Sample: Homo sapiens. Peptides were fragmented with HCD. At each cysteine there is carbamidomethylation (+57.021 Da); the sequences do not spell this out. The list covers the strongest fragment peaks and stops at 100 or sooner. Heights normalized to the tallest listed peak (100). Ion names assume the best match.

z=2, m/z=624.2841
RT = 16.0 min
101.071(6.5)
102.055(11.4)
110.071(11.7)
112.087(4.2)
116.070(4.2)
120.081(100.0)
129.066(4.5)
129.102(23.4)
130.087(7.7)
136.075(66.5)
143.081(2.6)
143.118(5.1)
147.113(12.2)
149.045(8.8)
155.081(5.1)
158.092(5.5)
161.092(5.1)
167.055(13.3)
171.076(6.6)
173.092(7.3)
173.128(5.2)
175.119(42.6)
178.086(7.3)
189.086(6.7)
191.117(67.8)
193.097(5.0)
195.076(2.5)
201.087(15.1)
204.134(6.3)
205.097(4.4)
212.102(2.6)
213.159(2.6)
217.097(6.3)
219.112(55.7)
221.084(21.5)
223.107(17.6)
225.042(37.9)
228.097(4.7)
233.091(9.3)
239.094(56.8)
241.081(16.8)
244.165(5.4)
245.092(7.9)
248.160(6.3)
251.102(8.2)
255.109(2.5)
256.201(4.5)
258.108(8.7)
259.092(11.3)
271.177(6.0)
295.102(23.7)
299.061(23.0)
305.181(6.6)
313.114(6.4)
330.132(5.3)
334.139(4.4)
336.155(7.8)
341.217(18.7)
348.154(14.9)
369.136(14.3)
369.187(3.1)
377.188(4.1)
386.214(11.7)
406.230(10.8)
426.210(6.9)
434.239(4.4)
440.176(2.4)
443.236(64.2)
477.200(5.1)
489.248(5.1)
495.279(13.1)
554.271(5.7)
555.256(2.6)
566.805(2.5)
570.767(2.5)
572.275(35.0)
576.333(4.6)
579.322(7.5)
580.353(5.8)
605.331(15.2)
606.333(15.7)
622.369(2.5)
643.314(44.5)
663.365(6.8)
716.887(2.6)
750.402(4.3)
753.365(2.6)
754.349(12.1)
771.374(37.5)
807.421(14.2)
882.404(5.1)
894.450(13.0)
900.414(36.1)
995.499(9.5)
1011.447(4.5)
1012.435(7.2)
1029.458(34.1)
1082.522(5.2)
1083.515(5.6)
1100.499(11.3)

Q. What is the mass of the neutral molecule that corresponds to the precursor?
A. 1246.554 Da, found by subtracting 1.00728 from the m/z and multiplying the difference by 2.

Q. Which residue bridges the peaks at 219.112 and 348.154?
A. For a gap of 129.042, the match is glutamate (E), with residue mass 129.043.

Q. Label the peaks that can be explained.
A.
immonium Q	101.071
immonium E	102.055
immonium R-NH3	112.087
immonium F	120.081
int(GP)	155.081
y1-NH3	158.092
int(AE-CO)	173.092
y1	175.119
a2	191.117
int(AE)	201.087
int(PN)	212.102
b2	219.112
int(EE-H2O)	241.081
int(EQ)	258.108
int(EE)	259.092
b3	348.154
y3-NH3	369.187
y7-H2O++	377.188
y3	386.214
y4-NH3	426.210
y4	443.236
b4	477.200
y5-H2O	554.271
y5-NH3	555.256
y5	572.275
y6	643.314
y7-H2O	753.365
y7-NH3	754.349
y7	771.374
y8-H2O	882.404
y8	900.414
y9-H2O	1011.447
y9-NH3	1012.435
y9	1029.458
y10	1100.499

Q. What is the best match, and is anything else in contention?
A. FAEEQAEGPNR
Confidence: 0.99